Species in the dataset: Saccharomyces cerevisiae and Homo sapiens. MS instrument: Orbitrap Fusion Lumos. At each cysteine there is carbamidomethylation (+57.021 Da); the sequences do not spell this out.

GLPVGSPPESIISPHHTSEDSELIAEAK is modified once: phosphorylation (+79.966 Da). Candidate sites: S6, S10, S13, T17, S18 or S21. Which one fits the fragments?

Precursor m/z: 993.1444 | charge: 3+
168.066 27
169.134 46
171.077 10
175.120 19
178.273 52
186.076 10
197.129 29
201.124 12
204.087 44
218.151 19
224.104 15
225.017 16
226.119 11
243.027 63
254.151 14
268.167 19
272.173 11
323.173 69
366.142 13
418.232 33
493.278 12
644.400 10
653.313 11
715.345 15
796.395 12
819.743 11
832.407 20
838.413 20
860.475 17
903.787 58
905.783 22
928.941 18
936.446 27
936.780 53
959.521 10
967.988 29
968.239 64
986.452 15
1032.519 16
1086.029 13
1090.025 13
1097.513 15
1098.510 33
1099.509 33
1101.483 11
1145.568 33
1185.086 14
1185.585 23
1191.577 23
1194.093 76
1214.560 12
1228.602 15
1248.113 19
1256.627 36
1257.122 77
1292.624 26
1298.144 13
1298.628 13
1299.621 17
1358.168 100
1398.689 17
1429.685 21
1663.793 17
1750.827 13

The site that agrees with y19++ at 1032.519, y21++ at 1145.568 and y22++ at 1194.093 is S6 and not S10. Evidence: y19++ at 1032.519, y21++ at 1145.568 and y22++ at 1194.093. Fits S6. Does not fit S13. Localization to S6 is in line with y21++ at 1145.568, y22++ at 1194.093 and y12 at 1292.624; localization to T17 is not. It is on S6, making the peptide GLPVGS[+79.9663]PPESIISPHHTSEDSELIAEAK.

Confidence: 99%
Identified fragments: 201.124: y2-NH3 | 218.151: y2 | 254.151: int(PVG) | 268.167: b3 | 418.232: y4 | 493.278: b6-H3PO4 | 644.400: y6 | 715.345: y13++ | 832.407: y15++ | 860.475: y8 | 936.446: y26+++ | 936.780: y26+++ isotope | 1032.519: y19++ | 1145.568: y21++ | 1185.086: y22-H2O++ | 1185.585: y22-NH3++ | 1191.577: y11 | 1194.093: y22++ | 1228.602: y23-H3PO4++ | 1257.122: y24-H3PO4++ | 1292.624: y12 | 1429.685: y13 | 1663.793: y15 | 1750.827: y16